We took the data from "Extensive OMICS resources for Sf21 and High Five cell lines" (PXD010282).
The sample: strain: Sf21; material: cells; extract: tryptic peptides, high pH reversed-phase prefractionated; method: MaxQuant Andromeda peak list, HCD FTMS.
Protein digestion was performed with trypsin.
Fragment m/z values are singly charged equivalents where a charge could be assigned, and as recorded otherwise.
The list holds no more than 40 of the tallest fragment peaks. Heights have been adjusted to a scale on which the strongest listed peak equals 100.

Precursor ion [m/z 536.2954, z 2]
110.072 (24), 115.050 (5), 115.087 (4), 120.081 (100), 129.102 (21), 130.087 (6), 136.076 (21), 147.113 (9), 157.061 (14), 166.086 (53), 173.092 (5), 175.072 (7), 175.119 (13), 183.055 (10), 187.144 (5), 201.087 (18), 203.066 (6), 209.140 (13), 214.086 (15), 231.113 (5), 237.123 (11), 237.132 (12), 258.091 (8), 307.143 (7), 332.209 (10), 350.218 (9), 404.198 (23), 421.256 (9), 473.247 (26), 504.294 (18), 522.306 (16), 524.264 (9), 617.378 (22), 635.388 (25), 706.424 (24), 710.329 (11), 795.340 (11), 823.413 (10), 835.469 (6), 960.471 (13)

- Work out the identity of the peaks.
  166.086 = y1 | 237.123 = y2 | 237.132 = b2 | 350.218 = b3 | 421.256 = b4 | 522.306 = b5 | 635.388 = b6 | 706.424 = b7 | 835.469 = b8 | 332.209 = b3-H2O | 504.294 = b5-H2O | 617.378 = b6-H2O | 209.140 = a2 | 173.092 = internal AT | 201.087 = internal AE | 110.072 = imm(H) | 120.081 = imm(F)

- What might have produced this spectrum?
  HVIATLAEAF
Match confidence: 0.99
Competing matches: n/a

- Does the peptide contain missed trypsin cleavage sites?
  There are none.

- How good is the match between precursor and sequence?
  The error is +0.2 ppm relative to the theoretical m/z of 536.2953.

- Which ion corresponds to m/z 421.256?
  That peak, m/z 421.256, is b4: the first 4 residues (HVIA), charge 1+.

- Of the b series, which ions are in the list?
  b2, b3, b4, b5, b6, b7 and b8.